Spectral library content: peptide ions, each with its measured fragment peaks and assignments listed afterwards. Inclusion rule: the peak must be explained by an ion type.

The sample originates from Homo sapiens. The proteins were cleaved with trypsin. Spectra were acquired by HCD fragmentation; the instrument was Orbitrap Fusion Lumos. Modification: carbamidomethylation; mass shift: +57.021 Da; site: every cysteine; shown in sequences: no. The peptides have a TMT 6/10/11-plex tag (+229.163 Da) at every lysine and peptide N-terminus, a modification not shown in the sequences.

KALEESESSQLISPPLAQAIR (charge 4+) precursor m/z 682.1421
175.119 7 y1
201.123 6 int IS
230.170 24 whole tag
384.741 12 y7(2+)
433.267 40 y8(2+)
450.801 6 b4(2+)
515.320 16 b5(2+)
549.833 6 b6-18(2+)
558.338 12 y5
558.836 15 b6(2+)
614.349 5 b7-18(2+)
623.359 45 b7(2+)
657.868 18 b8-18(2+)
666.874 39 b8(2+)
701.385 37 b9-18(2+)
710.389 26 b9(2+)
765.414 50 b10-18(2+)
768.472 49 y7
774.419 100 b10(2+)
830.961 34 b11(2+)
848.499 7 y8-17
865.524 75 y8
887.496 5 b12(2+)
952.555 71 y9
1065.636 19 y10
Estimated probability: 0.99

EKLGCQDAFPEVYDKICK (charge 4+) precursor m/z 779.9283
120.080 7 immonium F
136.075 5 immonium Y
227.103 9 int PE
230.170 38 whole tag
326.171 5 int PEV
358.737 5 b2(2+)
376.275 11 y1
443.794 4 b4(2+)
503.828 52 y4(2+)
523.807 8 b5(2+)
536.307 15 y2
561.344 5 y5(2+)
587.836 11 b6(2+)
642.875 12 y6(2+)
645.349 100 b7(2+)
649.389 10 y3
680.868 61 b8(2+)
692.407 16 y7(2+)
754.401 44 b9(2+)
756.927 6 y8(2+)
775.422 7 parent-18(4+)
775.672 12 parent-17(4+)
775.926 15 parent-17(4+)+i
805.454 82 y9(2+)
829.555 6 b3
867.451 18 b11(2+)
878.986 13 y10(2+)
914.499 16 y11(2+)
920.169 4 y17(3+)
963.515 6 y12-17(2+)
972.026 5 y12(2+)
1006.640 5 y4
1056.032 6 b14(2+)
1135.573 5 y15-18(2+)
1289.688 7 b7
1360.735 6 b8
1507.804 8 b9
Estimated probability: 0.99

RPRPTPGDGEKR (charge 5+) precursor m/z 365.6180
158.093 10 y1-17
175.119 44 y1
193.640 17 b1(2+)
230.171 90 whole tag
254.162 7 int PR
266.693 77 y2(2+)
270.108 8 int PGD
311.704 66 b3-17(2+)
359.725 100 y4(2+)
369.548 46 b8(3+)
386.267 7 b1
388.555 15 b9(3+)
410.262 21 b5-18(2+)
410.755 53 b5-17(2+)
417.238 32 y5(2+)
445.749 75 y6(2+)
480.271 8 y11(3+)
480.605 8 y11(3+)+i
487.791 12 b7-17(2+)
494.275 47 y7(2+)
496.303 8 b7(2+)
515.349 10 y2-17
545.304 21 b8-17(2+)
553.817 23 b8(2+)
573.815 9 b9-17(2+)
582.327 12 b9(2+)
Estimated probability: 0.99

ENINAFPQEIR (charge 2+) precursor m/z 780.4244
120.080 16 immonium F
158.092 10 y1-17
175.118 56 y1
230.170 100 whole tag
288.202 42 y2
331.219 12 a1
355.162 15 int PQE
359.212 11 b1
417.245 10 y3
473.258 26 b2
558.344 18 a3
586.339 17 b3
625.330 14 y5-17
642.359 23 y5
700.383 29 b4
743.426 15 a5
771.423 65 b5
771.910 21 parent-17(2+)
789.419 10 y6
860.455 14 y7
890.495 21 a6
918.488 51 b6
974.508 22 y8
1201.625 31 y10
1385.702 15 b10
Estimated probability: 0.99